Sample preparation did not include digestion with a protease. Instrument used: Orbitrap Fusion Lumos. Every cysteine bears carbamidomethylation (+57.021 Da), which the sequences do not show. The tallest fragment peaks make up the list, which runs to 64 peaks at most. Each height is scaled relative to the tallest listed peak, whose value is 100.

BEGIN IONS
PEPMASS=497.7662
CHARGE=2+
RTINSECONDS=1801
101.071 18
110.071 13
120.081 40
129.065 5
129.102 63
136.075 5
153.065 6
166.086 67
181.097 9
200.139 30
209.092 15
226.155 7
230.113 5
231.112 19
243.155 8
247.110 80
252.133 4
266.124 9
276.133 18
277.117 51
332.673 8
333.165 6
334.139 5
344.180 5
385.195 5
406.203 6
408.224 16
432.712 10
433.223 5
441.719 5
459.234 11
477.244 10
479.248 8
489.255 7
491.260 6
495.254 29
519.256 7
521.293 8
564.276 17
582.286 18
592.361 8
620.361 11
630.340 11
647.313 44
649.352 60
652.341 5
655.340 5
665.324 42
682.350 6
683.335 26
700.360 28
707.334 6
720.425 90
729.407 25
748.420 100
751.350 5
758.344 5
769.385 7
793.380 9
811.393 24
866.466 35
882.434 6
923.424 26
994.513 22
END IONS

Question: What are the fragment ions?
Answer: 247.110 is y2; 630.340 is y5; 729.407 is y6; 866.466 is y7; 129.065 is b2; 266.124 is b3; 521.293 is b5; 649.352 is b6; 748.420 is b7; 101.071 is a2; 720.425 is a7; 489.255 is p-NH3++; 110.071 is H immonium

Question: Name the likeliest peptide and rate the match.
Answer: {"GAHVRQVPM": "very strong, 99%"}
Looks chimeric with: LAKDHSPDL, 2+, precursor 498.26. Ions: 344.180 is y3; 652.341 is b6; 811.393 is y7; 882.434 is y8